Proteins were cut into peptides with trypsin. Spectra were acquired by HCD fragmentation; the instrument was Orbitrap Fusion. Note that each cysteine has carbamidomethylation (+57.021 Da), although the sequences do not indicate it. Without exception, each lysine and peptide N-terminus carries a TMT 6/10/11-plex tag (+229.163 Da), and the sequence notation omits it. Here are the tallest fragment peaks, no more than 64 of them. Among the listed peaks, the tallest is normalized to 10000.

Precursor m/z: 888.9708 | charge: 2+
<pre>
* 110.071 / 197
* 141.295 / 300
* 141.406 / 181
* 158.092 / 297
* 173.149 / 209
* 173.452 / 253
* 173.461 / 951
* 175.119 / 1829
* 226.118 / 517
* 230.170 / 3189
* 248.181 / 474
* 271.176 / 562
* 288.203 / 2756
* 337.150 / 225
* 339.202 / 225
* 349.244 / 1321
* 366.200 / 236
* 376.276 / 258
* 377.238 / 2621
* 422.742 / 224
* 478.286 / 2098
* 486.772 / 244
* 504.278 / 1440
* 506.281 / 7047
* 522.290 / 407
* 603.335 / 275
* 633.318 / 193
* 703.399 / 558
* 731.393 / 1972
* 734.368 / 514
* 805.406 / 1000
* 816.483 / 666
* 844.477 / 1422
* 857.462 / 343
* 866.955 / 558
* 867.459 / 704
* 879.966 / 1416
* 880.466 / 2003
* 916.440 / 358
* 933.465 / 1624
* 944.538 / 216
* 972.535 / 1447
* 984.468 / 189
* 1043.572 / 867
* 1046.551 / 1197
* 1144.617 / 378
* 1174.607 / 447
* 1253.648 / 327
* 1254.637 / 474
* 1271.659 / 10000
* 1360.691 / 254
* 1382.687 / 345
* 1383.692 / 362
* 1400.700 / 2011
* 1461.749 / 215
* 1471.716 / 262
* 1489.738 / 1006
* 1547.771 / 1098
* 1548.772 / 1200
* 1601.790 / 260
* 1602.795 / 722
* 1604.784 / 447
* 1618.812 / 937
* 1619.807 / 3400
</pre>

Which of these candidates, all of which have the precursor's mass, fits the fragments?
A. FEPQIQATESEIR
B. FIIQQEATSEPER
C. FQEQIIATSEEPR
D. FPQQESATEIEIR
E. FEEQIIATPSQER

A.

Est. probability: 99%
Explained peaks: {"175.119": "y1 +R", "288.203": "y2 +I", "504.278": "y4 +SE", "633.318": "y5 +E", "734.368": "y6 +T", "805.406": "y7 +A", "933.465": "y8 +Q", "1046.551": "y9 +I", "1174.607": "y10 +Q", "1271.659": "y11 +P", "1400.700": "y12 +E", "377.238": "b1 +F", "506.281": "b2 +E", "603.335": "b3 +P", "731.393": "b4 +Q", "844.477": "b5 +I", "972.535": "b6 +Q", "1043.572": "b7 +A", "1144.617": "b8 +T", "1360.691": "b10 +ES", "1489.738": "b11 +E", "158.092": "y1-NH3", "271.176": "y2-NH3", "916.440": "y8-NH3", "1253.648": "y11-H2O", "1254.637": "y11-NH3", "1382.687": "y12-H2O", "1471.716": "b11-H2O", "349.244": "a1", "478.286": "a2", "703.399": "a4", "816.483": "a5", "944.538": "a6", "1461.749": "a11", "879.966": "precursor-H2O++", "226.118": "int PQ", "339.202": "int PQI", "230.170": "cleaved tag", "880.466": "precursor-H2O++ isotope", "1383.692": "y12-H2O isotope"}